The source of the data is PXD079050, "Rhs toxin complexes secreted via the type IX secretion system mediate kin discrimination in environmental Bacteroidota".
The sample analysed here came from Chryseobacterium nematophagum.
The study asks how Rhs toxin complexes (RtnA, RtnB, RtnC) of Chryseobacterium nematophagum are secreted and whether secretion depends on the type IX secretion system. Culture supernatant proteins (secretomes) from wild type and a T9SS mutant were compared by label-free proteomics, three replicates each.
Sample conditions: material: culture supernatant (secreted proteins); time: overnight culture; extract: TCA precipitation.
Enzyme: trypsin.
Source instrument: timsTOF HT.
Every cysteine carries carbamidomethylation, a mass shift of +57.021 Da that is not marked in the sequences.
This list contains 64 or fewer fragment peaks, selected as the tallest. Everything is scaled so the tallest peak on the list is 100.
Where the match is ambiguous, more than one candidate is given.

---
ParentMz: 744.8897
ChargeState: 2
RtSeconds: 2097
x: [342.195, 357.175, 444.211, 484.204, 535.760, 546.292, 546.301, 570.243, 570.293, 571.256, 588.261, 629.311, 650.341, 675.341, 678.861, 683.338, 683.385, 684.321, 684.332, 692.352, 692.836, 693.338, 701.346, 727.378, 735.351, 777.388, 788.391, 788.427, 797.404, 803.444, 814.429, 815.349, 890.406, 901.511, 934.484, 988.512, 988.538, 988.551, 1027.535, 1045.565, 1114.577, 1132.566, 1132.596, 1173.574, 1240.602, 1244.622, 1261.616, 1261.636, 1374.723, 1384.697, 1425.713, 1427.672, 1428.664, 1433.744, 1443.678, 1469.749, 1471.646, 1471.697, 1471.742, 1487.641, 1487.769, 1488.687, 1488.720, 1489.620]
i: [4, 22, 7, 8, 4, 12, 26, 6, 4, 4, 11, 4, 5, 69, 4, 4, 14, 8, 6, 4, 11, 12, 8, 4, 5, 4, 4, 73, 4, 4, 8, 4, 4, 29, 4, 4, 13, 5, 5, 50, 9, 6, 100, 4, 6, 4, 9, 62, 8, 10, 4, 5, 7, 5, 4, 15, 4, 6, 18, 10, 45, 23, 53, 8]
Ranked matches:
#1 NLESGSLLEGNTVR, probability 99%
Elemental formula: C61H105N19O24 | Calculated monoisotopic mass: 1487.7580 Da | Precursor error: +4.6 ppm | Bonds covered: 9 of 13 | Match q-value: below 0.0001 | Order not shown by the fragments: G10-R14
Ions assigned:
* 1132.596 = y11
* 788.427 = y7
* 675.341 = y6
* 1261.636 = y12
* 1045.565 = y10
* 901.511 = y8
* 546.301 = y5
* 357.175 = b3
* 988.538 = y9
* 588.261 = b6
* 1114.577 = y11-H2O
* 814.429 = b8
* 1374.723 = y13
* 684.321 = b7-NH3
* 701.346 = b7
* 484.204 = b5-NH3
* 444.211 = b4
* 683.338 = b7-H2O
* 1244.622 = y12-NH3
* 797.404 = b8-NH3
* 678.861 = y13-H2O 2+